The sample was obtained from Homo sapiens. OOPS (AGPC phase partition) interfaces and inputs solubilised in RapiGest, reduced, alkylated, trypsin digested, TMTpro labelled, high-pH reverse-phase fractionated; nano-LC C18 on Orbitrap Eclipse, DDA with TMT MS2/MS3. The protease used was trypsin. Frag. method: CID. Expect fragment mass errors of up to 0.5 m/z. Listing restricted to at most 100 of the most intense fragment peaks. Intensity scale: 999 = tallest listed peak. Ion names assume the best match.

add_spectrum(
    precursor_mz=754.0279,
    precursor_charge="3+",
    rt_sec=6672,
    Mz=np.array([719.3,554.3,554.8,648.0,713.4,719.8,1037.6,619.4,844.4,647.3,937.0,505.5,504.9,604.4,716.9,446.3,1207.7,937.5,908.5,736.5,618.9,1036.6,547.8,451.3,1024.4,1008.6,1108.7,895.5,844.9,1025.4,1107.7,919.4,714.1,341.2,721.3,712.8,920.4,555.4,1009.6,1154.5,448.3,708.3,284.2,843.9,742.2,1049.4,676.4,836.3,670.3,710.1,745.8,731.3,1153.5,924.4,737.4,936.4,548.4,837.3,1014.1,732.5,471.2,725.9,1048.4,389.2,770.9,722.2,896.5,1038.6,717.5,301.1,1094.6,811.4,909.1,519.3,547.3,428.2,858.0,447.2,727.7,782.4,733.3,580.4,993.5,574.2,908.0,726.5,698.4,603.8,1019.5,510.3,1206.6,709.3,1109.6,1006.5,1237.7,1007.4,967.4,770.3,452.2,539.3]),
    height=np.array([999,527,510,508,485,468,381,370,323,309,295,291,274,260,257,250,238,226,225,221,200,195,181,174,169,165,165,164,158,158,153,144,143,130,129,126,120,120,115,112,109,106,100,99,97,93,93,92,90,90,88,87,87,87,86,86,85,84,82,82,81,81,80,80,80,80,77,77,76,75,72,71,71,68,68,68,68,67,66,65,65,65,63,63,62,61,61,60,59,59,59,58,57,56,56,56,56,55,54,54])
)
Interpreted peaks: y4+ 389.2 | y5-H2O+ 428.2 | y5+ 446.3 | y5+ isotope 447.2 | b2+ 539.3 | b7++ 554.3 | y6+ 574.2 | b9++ 647.3 | y7+ 721.3 | y8+ 836.3 | b12++ 844.4 | b5+ 895.5 | b5+ isotope 896.5 | b13++ 908.0 | b14++ 936.4 | y9+ 967.4 | b6+ 1008.6 | b6+ isotope 1009.6 | y10+ 1024.4 | b7+ 1107.7 | y11+ 1153.5
Top hit: (tmtpro)-AYLQDLVEGMDFQGPGES (0.90)
Modifications: a TMTpro tag on the N-terminus; Molecular formula: C93[13C]7H151N21[15N]2O34S; Error: -3.2 ppm; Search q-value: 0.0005; Protein: Interferon regulatory factor 3 (IRF3, Q14653); Protein positions: 410-427; Protein's organism: Homo sapiens; Precursor neutral mass: 2259.062 Da; Order not shown by the fragments: A1-Y2, L3-D5, P15-S18